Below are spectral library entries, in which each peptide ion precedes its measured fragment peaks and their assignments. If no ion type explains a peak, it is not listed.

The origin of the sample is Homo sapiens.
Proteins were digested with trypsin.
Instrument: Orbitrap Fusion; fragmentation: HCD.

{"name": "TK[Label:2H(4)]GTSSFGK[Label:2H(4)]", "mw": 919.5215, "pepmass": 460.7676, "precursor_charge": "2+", "msms": [[120.080,59,"F immonium"],[133.127,859,"y_1-18"],[190.149,73,"y_2-18"],[208.159,151,"y_2"],[234.174,74,"b_2"],[355.229,99,"y_3"],[442.263,124,"y_4"],[529.295,76,"y_5"],[630.337,111,"y_6"],[669.353,108,"y_7-18"],[687.360,1000,"y_7"]]}
Estimated confidence: 0.99

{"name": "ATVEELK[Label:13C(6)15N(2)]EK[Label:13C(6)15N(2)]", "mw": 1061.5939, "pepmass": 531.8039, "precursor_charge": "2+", "msms": [[137.116,180,"y_1-18"],[145.097,246,"a_2"],[155.081,59,"b_2-18"],[155.128,67,"y_1"],[173.092,261,"b_2"],[173.128,224,"internal-TV-28"],[183.113,38,"internal-TV-18"],[201.123,175,"internal-TV"],[229.118,96,"internal-VE"],[250.201,67,"internal-LK[Label:13C(6)15N(2)]"],[254.150,199,"b_3-18"],[259.094,42,"internal-EE"],[266.159,69,"y_2-18"],[284.170,72,"y_2"],[358.161,90,"internal-VEE"],[372.178,41,"internal-EEL"],[379.244,35,"internal-ELK[Label:13C(6)15N(2)]"],[387.220,50,"y_6-18(2+)"],[396.225,37,"y_6(2+)"],[402.268,29,"y_3-18"],[420.279,168,"y_3"],[445.762,243,"y_7(2+)"],[471.244,41,"internal-VEEL"],[496.286,140,"y_8(2+)"],[508.286,77,"internal-EELK[Label:13C(6)15N(2)]"],[522.800,78,"prec-18(2+)"],[644.396,85,"y_5-18"],[662.406,371,"y_5"],[773.438,209,"y_6-18"],[791.448,1000,"y_6"],[872.502,31,"y_7-18"],[890.518,681,"y_7"],[908.484,30,"b_8"],[991.571,79,"y_8"]]}
Estimated confidence: 0.99

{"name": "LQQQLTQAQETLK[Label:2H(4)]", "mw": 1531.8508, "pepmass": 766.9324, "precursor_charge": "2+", "msms": [[242.148,417,"b_2"],[370.209,338,"b_3"],[494.308,358,"y_4"],[693.410,388,"y_6"],[922.510,1000,"y_8"],[1035.602,539,"y_9"],[1163.643,373,"y_10"],[1291.727,435,"y_11"]]}
Estimated confidence: 0.99

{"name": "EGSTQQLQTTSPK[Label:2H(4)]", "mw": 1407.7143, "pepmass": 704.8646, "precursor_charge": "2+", "msms": [[248.189,404,"y_2"],[335.226,245,"y_3"],[436.273,279,"y_4"],[537.318,610,"y_5"],[665.373,684,"y_6"],[778.460,1000,"y_7"],[906.523,901,"y_8"],[1017.565,349,"y_9-17"],[1034.585,377,"y_9"]]}
Estimated confidence: 0.99